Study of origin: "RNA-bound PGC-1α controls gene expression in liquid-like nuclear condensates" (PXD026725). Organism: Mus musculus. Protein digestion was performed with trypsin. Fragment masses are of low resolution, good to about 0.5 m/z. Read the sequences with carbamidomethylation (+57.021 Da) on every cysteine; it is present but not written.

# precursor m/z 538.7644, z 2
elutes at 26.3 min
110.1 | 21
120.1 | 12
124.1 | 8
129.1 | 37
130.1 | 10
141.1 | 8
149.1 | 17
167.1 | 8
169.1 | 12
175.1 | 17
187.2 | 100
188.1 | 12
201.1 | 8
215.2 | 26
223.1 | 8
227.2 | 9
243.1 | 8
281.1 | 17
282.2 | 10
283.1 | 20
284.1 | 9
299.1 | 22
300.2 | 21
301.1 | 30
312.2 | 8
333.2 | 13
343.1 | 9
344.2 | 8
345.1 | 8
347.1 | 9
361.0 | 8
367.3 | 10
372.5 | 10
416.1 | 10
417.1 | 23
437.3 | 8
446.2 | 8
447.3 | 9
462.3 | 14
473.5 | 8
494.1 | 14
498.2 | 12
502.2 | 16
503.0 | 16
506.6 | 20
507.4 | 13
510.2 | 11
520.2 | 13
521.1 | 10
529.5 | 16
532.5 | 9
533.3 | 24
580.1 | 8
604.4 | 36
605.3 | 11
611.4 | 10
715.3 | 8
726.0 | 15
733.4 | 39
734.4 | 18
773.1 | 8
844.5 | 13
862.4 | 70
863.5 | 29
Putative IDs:
1. TLEEAAEASR, almost certain, 99%
Elemental formula: C43H73N13O19
Calculated monoisotopic mass: 1075.5146 Da
Matched intensity: 41%
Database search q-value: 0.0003
Precursor neutral mass: 1075.514 Da
Residues whose order the peaks leave open: T1-L2, A8-S9
Peak identities: y1 (175.1) | a2 (187.2) | b2 (215.2) | y3 (333.2) | b3 (344.2) | y7++ (367.3) | y4 (462.3) | y5 (533.3) | y6 (604.4) | y6 13C (605.3) | y7-H2O (715.3) | y7 (733.4) | y7 13C (734.4) | y8-H2O (844.5) | y8 (862.4) | y8 13C (863.5)